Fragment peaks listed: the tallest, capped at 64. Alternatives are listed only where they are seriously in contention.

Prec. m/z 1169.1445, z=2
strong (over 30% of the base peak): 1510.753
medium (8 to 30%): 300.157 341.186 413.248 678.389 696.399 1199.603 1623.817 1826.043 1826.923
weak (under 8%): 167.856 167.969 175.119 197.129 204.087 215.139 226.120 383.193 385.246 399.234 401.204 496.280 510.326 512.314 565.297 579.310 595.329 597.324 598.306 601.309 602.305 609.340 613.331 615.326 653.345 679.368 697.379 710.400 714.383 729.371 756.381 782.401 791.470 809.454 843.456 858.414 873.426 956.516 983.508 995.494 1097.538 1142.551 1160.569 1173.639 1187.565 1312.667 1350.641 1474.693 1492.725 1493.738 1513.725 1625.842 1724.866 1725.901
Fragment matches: 653.345: y5, 782.401: y6 +E, 995.494: y8 +NV, 1142.551: y9 +F, 1199.603: y10 +G, 1312.667: y11 +I, 1510.753: y13 +PT, 1724.866: y15 +TI, 300.157: b3 +LGE, 512.314: b5 +IV, 1493.738: y13-NH3, 595.329: b6-H2O, 696.399: b7-H2O
Peptide matches:
#1 LGEIVTTIPTIGFNVETVE[Methyl]YK (0.30)
#2 LGEIVTTIPTIGFNVETVEYK[Methyl] (0.05)
#3 something else (0.65)
Observed mass: 2336.274 Da

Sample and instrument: Species sampled: Homo sapiens. Sample details: material: kidney biopsy, formalin-fixed paraffin-embedded; clinical group: focal segmental glomerulosclerosis (children). The peptides result from digestion with trypsin. Setup: Q Exactive HF, HCD.